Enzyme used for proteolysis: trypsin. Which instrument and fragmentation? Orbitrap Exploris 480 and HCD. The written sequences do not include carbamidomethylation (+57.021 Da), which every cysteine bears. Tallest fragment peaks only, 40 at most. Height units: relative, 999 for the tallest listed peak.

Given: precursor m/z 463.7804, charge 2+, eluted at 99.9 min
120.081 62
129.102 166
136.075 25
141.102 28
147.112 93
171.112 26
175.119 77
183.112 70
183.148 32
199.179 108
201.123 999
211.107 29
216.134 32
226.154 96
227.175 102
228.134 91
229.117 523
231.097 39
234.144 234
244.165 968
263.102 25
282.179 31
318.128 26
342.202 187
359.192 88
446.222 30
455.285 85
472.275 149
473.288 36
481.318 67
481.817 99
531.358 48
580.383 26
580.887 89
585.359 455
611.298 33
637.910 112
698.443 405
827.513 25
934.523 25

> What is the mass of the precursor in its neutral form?
The expression (m/z − 1.00728) × 2 evaluates to 925.546 Da.

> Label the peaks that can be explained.
y1+ +K: 147.112
y2+ +P: 244.165
y3+ +D: 359.192
y4+ +L: 472.275
y5+ +L: 585.359
y6+ +I: 698.443
b2+ +DL: 229.117
b3+ +I: 342.202
b4+ +L: 455.285
y1-H2O+: 129.102
y2-H2O+: 226.154
b2-H2O+: 211.107
a2+: 201.123
int. LI-CO: 199.179
int. LI: 227.175

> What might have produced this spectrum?
DLILLDPK
Probability correct: 99%